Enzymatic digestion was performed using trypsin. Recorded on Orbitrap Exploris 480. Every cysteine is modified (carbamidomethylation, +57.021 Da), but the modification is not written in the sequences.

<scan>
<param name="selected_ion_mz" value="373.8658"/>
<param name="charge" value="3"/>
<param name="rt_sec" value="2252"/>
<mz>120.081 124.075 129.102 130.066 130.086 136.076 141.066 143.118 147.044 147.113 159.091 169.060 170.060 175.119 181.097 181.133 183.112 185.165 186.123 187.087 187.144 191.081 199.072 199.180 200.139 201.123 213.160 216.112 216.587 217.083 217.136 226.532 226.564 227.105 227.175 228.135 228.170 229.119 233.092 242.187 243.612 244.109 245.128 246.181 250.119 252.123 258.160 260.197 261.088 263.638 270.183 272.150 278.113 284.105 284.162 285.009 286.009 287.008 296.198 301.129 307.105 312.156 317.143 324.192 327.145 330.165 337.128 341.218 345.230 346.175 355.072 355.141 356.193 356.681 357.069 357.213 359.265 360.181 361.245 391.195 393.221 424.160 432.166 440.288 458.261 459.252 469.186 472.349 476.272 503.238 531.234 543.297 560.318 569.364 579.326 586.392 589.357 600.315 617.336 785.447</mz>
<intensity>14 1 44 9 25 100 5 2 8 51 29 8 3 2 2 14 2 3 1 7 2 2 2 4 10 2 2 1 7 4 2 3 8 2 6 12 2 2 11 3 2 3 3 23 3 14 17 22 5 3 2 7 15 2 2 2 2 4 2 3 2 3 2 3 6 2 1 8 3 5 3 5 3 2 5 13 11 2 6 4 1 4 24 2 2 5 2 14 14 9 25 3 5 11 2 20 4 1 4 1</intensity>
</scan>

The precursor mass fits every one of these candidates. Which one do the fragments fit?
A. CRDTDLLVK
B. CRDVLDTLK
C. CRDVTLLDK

(B)
Matches (b and y ions) = 7 for A, 9 for B and 6 for C.

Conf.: very strong, 99%
What each peak is:
y1+	147.113
y2+	260.197
y3+	361.245
y4+	476.272
y5+	589.357
b2+	317.143
b3+	432.166
b3++	216.587
b4+	531.234
y1-H2O+	129.102
y1-NH3+	130.086
y2-H2O+	242.187
y4-H2O+	458.261
y7-H2O+	785.447
y7-H2O++	393.221
a4+	503.238
internal-LDT-H2O	312.156
internal-LDT	330.165